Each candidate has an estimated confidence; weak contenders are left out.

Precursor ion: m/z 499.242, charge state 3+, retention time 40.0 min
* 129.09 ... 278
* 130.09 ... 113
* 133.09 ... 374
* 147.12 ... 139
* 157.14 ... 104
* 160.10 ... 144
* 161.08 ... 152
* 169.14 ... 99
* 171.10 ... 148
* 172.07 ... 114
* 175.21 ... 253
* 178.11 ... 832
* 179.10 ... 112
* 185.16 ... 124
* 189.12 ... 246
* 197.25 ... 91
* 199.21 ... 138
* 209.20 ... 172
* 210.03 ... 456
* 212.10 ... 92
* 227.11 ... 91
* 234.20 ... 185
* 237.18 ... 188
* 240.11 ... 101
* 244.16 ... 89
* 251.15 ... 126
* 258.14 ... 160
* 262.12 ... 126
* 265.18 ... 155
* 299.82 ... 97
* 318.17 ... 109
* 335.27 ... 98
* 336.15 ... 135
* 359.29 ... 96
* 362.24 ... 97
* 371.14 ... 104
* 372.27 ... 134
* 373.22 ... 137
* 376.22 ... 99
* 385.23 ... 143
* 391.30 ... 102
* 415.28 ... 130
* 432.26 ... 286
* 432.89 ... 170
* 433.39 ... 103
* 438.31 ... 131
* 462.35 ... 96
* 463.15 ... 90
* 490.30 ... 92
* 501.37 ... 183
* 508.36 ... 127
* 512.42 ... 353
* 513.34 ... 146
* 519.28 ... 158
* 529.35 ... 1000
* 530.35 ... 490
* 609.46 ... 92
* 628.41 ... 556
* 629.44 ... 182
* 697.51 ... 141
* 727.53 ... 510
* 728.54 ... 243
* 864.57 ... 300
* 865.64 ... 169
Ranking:
1. C[Carbamidomethyl]TEQIHVVPPC[Carbamidomethyl]R - 99%
PTMs: carbamidomethylation on C1 and carbamidomethylation on C11; Bond coverage: 10 of 11; Precursor neutral mass: 1494.704 Da; Peptide ends: one end was not made by the enzyme
Matched peaks:
mz,ion
133.09,a(1)
157.14,y(1)-H2O
175.21,y(1)
234.20,a(2)
244.16,b(2)-H2O
262.12,b(2)
318.17,y(2)-NH3
335.27,y(2)
373.22,b(3)-H2O
385.23,b(6)^2+
391.30,b(3)
415.28,y(3)-NH3
432.26,y(3)
432.89,y(7)^2+
519.28,b(4)
529.35,y(4)
628.41,y(5)
629.44,y(5) 13C
727.53,y(6)
728.54,y(6) 13C
864.57,y(7)
865.64,y(7) 13C

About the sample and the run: The proteins were cleaved with trypsin. The fragmentation method was HCD. Fragment m/z values are accurate only to about 0.5.